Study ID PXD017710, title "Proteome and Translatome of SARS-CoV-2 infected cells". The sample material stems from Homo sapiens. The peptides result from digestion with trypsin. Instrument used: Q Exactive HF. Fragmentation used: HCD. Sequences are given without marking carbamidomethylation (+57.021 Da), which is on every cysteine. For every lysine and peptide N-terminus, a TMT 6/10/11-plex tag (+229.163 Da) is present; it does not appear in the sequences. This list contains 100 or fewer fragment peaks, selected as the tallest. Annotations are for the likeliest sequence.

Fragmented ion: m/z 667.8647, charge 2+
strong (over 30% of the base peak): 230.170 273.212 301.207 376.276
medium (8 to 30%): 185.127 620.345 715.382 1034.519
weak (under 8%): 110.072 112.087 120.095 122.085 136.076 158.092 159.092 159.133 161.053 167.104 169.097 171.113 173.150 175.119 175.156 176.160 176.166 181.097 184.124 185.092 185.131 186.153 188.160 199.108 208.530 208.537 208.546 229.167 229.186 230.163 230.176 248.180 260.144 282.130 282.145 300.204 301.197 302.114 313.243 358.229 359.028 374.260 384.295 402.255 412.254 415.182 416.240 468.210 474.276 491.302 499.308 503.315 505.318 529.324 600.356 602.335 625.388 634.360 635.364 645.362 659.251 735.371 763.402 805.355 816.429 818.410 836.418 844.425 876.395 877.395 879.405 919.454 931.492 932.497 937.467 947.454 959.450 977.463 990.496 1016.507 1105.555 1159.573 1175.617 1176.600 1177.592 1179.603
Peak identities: 230.170 -> intact tag; 273.212 -> a1; 301.207 -> b1; 376.276 -> y1; 415.182 -> internal PTTD; 474.276 -> y2-NH3; 491.302 -> y2; 499.308 -> b3; 600.356 -> b4; 602.335 -> y3-H2O; 620.345 -> y3; 659.251 -> internal PTTDED; 715.382 -> b5; 735.371 -> y4; 816.429 -> a6; 818.410 -> y5-H2O; 836.418 -> y5; 844.425 -> b6; 919.454 -> y6-H2O; 937.467 -> y6; 959.450 -> b7; 1016.507 -> y7-H2O; 1034.519 -> y7
Proposed peptides:
1. APTTDEDK (confidence 99%)
PTMs: only the fixed ones
Formula: C51[13C]8H97N11[15N]2O21
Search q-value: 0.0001
Residues whose order the peaks leave open: none